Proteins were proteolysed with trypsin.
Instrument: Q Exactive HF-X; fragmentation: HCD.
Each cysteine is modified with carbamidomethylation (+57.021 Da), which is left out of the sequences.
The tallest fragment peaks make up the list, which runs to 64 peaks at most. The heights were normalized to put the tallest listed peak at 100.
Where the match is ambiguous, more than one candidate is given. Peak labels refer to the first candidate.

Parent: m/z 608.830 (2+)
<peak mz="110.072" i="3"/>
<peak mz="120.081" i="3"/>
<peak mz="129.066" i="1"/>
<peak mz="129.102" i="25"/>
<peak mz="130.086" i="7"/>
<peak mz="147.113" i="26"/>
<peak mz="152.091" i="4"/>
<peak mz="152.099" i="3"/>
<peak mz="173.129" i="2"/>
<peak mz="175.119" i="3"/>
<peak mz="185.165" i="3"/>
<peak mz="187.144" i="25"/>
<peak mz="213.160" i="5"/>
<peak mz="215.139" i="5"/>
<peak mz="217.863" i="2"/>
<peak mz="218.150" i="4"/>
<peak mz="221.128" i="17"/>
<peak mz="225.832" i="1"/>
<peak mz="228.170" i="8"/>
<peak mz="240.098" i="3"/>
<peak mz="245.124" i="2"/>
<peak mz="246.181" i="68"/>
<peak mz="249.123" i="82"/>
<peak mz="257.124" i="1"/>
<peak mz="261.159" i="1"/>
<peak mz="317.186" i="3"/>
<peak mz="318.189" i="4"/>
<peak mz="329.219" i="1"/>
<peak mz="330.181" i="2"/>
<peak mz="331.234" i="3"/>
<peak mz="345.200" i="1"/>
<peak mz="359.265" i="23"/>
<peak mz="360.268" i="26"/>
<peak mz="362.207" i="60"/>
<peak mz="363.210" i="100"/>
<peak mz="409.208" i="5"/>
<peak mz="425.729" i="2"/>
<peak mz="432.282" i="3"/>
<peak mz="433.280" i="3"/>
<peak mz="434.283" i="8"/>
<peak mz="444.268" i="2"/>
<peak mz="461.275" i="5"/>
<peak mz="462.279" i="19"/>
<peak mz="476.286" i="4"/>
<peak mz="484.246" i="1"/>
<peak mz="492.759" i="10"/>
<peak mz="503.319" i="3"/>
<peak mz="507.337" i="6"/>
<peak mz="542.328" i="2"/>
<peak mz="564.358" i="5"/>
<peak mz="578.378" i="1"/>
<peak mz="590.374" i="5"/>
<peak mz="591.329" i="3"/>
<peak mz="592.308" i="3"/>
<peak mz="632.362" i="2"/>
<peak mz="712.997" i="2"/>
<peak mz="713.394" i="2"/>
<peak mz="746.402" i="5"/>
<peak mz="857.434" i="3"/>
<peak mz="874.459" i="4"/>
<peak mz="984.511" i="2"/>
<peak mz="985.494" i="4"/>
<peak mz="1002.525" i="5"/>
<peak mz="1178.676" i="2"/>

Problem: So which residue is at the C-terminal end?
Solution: K = lysine.

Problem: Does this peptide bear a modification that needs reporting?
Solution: None to report.

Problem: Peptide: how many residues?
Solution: Peptide length = 11 residues.

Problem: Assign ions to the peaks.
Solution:
y1: 147.113
y2: 218.150
y3: 331.234
y4: 432.282
y5: 503.319
y6: 632.362
y7: 746.402
y8: 874.459
y9: 1002.525
b2: 215.139
y1-H2O: 129.102
y1-NH3: 130.086
y8-NH3: 857.434
y9-H2O: 984.511
y9-NH3: 985.494
y9-H2O++: 492.759
a2: 187.144

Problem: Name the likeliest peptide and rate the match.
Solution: TLQQNEATLAK [99%]

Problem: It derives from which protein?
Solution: Uncharacterized protein (A0A0F7STH3), residues 385 to 395.

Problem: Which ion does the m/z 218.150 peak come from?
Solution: The signal at m/z 218.150 corresponds to y2, namely the last 2 residues (AK), charge 1+.